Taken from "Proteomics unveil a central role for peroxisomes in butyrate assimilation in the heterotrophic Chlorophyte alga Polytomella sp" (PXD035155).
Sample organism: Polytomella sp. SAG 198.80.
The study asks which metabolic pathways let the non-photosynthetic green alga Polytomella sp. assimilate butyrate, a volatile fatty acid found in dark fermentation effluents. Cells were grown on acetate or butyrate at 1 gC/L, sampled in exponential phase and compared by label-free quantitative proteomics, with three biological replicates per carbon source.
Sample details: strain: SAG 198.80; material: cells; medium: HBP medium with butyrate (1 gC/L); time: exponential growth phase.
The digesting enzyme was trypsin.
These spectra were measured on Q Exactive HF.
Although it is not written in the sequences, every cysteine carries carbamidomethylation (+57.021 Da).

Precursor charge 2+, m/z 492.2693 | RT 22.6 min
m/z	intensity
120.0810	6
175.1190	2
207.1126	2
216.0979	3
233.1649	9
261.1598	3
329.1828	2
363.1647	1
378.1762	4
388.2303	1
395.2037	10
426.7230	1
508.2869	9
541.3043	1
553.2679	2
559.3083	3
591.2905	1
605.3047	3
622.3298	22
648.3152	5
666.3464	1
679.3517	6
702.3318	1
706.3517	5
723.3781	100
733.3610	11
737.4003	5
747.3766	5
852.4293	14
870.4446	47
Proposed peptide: IFTNIYGR
Confidence in the match: very strong, 99%
Chemical formula: C46H70N12O12
Mass error: +0.4 ppm
Share of listed intensity explained: 84%
Cleavages seen: 6 of 7
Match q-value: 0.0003
Source protein: NADH dehydrogenase [ubiquinone] flavoprotein 1, mitochondrial (PPAR00522_LOCUS14001, A0A7S0V3A3)
Location: 46-53
Neutral mass: 982.524 Da
Peak assignments:
120.0810	6	imm. F
175.1190	2	y1
207.1126	2	?
216.0979	3	internal TN
233.1649	9	a2
261.1598	3	b2
329.1828	2	internal TNI
363.1647	1	internal FTN
378.1762	4	y3-NH3
388.2303	1	?
395.2037	10	y3
426.7230	1	y7-H2O^2+
508.2869	9	y4
541.3043	1	?
553.2679	2	?
559.3083	3	?
591.2905	1	?
605.3047	3	y5-NH3
622.3298	22	y5
648.3152	5	?
666.3464	1	?
679.3517	6	?
702.3318	1	?
706.3517	5	y6-NH3
723.3781	100	y6
733.3610	11	?
737.4003	5	?
747.3766	5	?
852.4293	14	y7-H2O
870.4446	47	y7